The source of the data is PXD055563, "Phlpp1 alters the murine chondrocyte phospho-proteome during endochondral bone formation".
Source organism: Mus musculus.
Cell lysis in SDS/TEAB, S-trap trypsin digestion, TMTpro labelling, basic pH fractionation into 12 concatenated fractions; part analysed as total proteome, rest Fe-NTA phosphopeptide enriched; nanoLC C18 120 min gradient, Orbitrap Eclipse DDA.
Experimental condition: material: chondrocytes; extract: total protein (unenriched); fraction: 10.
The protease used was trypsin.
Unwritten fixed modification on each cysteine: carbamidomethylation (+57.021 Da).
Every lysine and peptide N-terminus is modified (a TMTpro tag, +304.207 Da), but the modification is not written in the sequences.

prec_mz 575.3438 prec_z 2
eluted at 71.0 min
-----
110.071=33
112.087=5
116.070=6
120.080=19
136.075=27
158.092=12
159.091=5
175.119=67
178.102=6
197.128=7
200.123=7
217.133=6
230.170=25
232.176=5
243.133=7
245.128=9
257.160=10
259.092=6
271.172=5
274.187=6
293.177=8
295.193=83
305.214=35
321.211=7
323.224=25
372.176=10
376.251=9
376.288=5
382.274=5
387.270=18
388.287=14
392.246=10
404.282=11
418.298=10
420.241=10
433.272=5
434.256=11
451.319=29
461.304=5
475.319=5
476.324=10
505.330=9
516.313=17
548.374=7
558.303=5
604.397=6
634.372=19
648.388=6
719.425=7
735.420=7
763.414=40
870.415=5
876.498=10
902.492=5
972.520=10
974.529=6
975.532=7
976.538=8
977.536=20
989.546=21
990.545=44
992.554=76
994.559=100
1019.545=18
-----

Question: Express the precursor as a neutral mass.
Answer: 1148.673 Da, which is the difference m/z − 1.00728 multiplied by 2.

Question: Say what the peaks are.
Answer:
| m/z | ion |
|---|---|
| 175.119 | y1 |
| 274.187 | y2 |
| 387.270 | y3 |
| 516.313 | y4 |
| 392.246 | b1 |
| 505.330 | b2 |
| 634.372 | b3 |
| 763.414 | b4 |
| 876.498 | b5 |
| 158.092 | y1-NH3 |
| 257.160 | y2-NH3 |
| 735.420 | a4 |
| 372.176 | internal IEE |
| 112.087 | immonium R-NH3 |
| 305.214 | whole tag |

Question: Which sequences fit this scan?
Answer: SIEEIVR
Posterior probability: 99%

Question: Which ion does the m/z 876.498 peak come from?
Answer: The ion b5 accounts for m/z 876.498: the first 5 residues (SIEEI), charge 1+.